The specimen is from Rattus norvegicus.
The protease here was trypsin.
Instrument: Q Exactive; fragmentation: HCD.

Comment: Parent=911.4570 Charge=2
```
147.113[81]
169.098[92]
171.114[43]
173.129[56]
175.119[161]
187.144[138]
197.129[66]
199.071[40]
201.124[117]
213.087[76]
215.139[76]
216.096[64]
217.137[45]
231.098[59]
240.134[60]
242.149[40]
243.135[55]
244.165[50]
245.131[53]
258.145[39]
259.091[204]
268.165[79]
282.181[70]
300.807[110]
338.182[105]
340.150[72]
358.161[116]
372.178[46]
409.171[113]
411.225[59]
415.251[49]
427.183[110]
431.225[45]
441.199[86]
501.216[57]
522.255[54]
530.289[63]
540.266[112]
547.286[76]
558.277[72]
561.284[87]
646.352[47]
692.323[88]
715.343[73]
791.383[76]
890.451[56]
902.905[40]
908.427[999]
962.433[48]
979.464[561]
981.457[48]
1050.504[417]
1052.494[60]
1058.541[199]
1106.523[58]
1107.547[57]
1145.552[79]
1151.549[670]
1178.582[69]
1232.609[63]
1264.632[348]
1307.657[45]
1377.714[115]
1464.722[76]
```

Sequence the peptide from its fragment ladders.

Converting the precursor at m/z 911.4570 (2+) to neutral mass gives 1820.899 Da.

From a start of water plus a proton (19.018), the y ions read from the C-terminal end:
y1 175.119: +156.101 = R
y2 338.182: +163.063 = Y
y 908.427: +570.245 = residues not identified by this step
y 979.464: +71.037 = A
y 1050.504: +71.040 = A
y 1151.549: +101.045 = T
y 1264.632: +113.083 = L/I
y 1377.714: +113.082 = L/I
Remainder from the last y ion to MH+: 444.19 = residues not identified by this step

We read the b series from the N-terminus, starting from a proton (1.007):
b2 259.091: +258.084 = a mass that would fit E + E
b3 358.161: +99.070 = V
b5 558.277: +200.116 = tentatively L/I + S, or T + V, order unknown

Across the two ladders, b 358.161 to the complement of y 1377.714: 87.04 = S

Reading, N- to C-terminus: [gap 258.084]VSLLTAA[gap 570.245]YR (unresolved stretches are given as masses). Mass does not tell L from I, so L stands for either.

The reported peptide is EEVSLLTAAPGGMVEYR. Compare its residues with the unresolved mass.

258.084 = EE (calculated 258.085)
570.245 = PGGMVE (calculated 570.247)
Whole peptide: calculated 1820.898 Da, measured 1820.899.

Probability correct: 99%
Peaks accounted for: 169.098: internal-AP, 173.129: internal-SL-CO, 175.119: y1, 187.144: internal-LT-CO, 197.129: internal-LT-H2O, 201.124: internal-SL, 215.139: internal-LT, 231.098: a2, 240.134: internal-AAP, 259.091: b2, 338.182: y2, 340.150: b3-H2O, 358.161: b3, 415.251: internal-SLLT, 427.183: b4-H2O, 540.266: b5-H2O, 558.277: b5, 908.427: y8, 962.433: y9-NH3, 979.464: y9, 1050.504: y10, 1151.549: y11, 1264.632: y12, 1377.714: y13